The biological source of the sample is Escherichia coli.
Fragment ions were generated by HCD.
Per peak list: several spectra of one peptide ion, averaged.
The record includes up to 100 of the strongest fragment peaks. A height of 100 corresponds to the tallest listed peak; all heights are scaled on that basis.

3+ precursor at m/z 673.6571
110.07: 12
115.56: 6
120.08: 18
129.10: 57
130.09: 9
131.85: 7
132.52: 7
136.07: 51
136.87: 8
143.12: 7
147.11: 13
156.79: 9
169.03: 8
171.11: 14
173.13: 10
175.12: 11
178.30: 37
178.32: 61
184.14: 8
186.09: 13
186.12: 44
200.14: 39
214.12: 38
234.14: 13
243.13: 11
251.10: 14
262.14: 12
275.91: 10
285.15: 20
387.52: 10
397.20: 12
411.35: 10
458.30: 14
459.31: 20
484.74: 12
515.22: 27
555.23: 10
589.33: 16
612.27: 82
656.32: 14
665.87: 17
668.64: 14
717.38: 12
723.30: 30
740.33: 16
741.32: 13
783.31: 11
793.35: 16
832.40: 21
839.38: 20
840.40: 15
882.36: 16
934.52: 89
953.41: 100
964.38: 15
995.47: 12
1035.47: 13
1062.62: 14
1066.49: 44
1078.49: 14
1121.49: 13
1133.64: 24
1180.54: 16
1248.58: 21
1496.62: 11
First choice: AKELFGADYANVQPHSGSQ
Confidence in the match: almost certain, 99%
Also possible: none
Modified residues: none
Molecular formula: C88H131N25O30
Calculated monoisotopic mass: 2017.9494 Da
Matched intensity: 40%
From protein: Serine hydroxymethyltransferase (glyA, P0A825)
Protein positions: 82-100
Species: Escherichia coli
Peak identities: 110.07 is imm H | 120.08 is imm F | 136.07 is imm Y | 200.14 is b2 | 285.15 is int. ANV | 515.22 is y5 | 589.33 is b5 | 612.27 is y6 | 717.38 is b7 | 723.30 is y7-NH3 | 740.33 is y7 | 741.32 is y7 isotope | 832.40 is b8 | 839.38 is y8 | 953.41 is y9 | 995.47 is b9 | 1066.49 is b10 | 1180.54 is b11